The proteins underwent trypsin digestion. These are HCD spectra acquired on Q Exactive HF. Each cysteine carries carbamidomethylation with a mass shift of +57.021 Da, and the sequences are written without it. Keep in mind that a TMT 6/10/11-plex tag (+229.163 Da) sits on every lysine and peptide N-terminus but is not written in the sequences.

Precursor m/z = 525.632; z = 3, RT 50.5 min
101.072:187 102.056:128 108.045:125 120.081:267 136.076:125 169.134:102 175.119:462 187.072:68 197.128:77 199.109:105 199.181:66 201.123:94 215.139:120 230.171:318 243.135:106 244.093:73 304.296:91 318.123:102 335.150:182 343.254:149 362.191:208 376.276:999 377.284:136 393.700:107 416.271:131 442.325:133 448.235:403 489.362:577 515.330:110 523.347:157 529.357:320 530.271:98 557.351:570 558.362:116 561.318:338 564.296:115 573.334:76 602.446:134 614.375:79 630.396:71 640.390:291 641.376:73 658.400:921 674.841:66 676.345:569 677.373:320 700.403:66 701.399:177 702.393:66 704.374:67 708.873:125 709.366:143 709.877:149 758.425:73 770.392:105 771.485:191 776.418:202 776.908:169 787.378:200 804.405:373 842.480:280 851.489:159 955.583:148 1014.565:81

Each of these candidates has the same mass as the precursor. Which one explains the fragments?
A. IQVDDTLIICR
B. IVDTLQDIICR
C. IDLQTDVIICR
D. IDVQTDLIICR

IVDTLQDIICR, option B. Ion types: b and y; matched: 6 for A, 12 for B, 6 for C and 7 for D.

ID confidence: very high, 99%
Assignments: 101.07: immonium Q, 175.12: y1, 197.13: internal TL-H2O, 215.14: internal TL, 230.17: intact tag, 244.09: internal QD, 318.12: y2-NH3, 335.15: y2, 343.25: b1, 393.70: y6-H2O++, 442.33: b2, 448.24: y3, 529.36: a3, 557.35: b3, 561.32: y4, 640.39: b4-H2O, 658.40: b4, 676.35: y5, 771.49: b5, 787.38: y6-NH3, 804.41: y6, 1014.57: b7